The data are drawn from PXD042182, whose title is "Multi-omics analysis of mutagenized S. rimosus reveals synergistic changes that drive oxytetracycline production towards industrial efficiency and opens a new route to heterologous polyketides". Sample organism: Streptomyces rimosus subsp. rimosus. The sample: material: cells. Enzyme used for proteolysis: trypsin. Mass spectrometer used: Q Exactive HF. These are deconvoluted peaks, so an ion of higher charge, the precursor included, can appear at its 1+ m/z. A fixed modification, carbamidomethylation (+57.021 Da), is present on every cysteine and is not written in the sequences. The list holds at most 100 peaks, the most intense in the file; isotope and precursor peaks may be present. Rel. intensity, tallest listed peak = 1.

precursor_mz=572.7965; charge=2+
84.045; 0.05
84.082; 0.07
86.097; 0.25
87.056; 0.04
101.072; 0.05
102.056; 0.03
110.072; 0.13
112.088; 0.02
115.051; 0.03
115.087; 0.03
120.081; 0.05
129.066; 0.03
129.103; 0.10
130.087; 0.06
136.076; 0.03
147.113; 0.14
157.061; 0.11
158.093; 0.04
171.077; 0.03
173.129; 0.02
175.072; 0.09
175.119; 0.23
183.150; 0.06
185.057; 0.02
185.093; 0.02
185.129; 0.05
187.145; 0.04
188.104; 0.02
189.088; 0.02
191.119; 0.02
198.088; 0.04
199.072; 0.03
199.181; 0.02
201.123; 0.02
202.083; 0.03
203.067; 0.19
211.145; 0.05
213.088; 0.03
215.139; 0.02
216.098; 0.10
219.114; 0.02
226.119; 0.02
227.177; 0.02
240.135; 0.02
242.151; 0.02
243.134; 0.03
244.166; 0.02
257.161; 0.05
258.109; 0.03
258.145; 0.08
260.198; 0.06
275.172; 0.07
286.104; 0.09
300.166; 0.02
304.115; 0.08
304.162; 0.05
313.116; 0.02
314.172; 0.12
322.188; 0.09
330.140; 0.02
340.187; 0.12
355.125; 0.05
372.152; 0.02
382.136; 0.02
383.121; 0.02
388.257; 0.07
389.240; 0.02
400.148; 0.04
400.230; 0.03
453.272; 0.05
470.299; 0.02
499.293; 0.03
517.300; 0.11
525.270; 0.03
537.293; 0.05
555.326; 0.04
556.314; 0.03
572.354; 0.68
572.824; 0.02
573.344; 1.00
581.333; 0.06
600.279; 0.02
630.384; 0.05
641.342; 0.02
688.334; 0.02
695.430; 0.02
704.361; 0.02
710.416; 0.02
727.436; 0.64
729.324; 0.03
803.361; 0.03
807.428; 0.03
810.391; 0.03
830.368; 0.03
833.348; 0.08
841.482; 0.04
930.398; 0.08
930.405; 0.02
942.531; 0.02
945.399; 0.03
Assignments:
- imm(E-H2O), 84.045
- imm(K-NH3), 84.082
- imm(L/I), 86.097
- imm(N), 87.056
- imm(Q), 101.072
- imm(E), 102.056
- y1-H2O, 129.103
- y1-NH3, 130.087
- y1, 147.113
- a2, 175.072
- b2-H2O, 185.057
- b2, 203.067
- y2-H2O, 257.161
- y2-NH3, 258.145
- y2, 275.172
- b3-H2O, 286.104
- b3, 304.115
- internal-PIE, 340.187
- y3, 388.257
- b4-H2O, 400.148
- internal-PIEL, 453.272
- y4-H2O, 499.293
- y4, 517.300
- internal-PIELQ, 581.333
- y5, 630.384
- y6-NH3, 710.416
- y6, 727.436
- y7, 841.482
- y8, 942.531
Potential peptides: {"SDTNPIELQK": 0.99}
Mods: none | Mass error: +1.1 ppm | Species: Streptomyces rimosus